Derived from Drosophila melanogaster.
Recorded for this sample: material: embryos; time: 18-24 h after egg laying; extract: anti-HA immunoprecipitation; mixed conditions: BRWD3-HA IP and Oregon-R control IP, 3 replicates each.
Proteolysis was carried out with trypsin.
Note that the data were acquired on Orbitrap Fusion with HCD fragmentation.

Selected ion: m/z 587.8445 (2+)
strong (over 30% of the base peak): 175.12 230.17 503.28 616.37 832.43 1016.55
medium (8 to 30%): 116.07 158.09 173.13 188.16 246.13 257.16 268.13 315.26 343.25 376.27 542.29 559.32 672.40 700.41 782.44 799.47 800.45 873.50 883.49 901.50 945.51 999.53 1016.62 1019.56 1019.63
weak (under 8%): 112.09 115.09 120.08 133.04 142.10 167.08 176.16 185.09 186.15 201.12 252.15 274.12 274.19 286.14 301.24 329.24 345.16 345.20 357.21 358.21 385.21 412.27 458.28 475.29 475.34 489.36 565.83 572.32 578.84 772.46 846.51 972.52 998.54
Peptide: [TMT6plex]-IC[Carbamidomethyl]LPSTVR
Est. probability: 0.99
Modified residues: a TMT 6/10/11-plex tag on the N-terminus and carbamidomethylation on C2
Formula: C48[13C]4H92N13[15N]O14S
Monoisotopic mass: 1173.6743 Da
Precursor mass error: +0.2 ppm
Intensity explained: 64%
Cleavages seen: 6 of 7
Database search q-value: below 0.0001
Observed mass: 1173.674 Da
Order not shown by the fragments: P4-S5
Marked peaks:
112.09  immonium R-NH3
133.04  immonium C(cam)
158.09  y(1)-NH3
167.08  internal PS-H2O
173.13  internal TV-CO
175.12  y(1)
185.09  internal PS
201.12  internal TV
230.17  intact tag
246.13  internal C[Carbamidomethyl]L-CO
257.16  y(2)-NH3
268.13  internal PST-H2O
274.12  internal C[Carbamidomethyl]L
274.19  y(2)
286.14  internal PST
315.26  a(1)
343.25  b(1)
358.21  y(3)-NH3
385.21  internal PSTV
475.29  a(2)
503.28  b(2)
542.29  y(5)-NH3
559.32  y(5)
578.84  precursor-H2O++
616.37  b(3)
672.40  y(6)
772.46  a(5)
782.44  b(5)-H2O
800.45  b(5)
832.43  y(7)
873.50  a(6)
883.49  b(6)-H2O
901.50  b(6)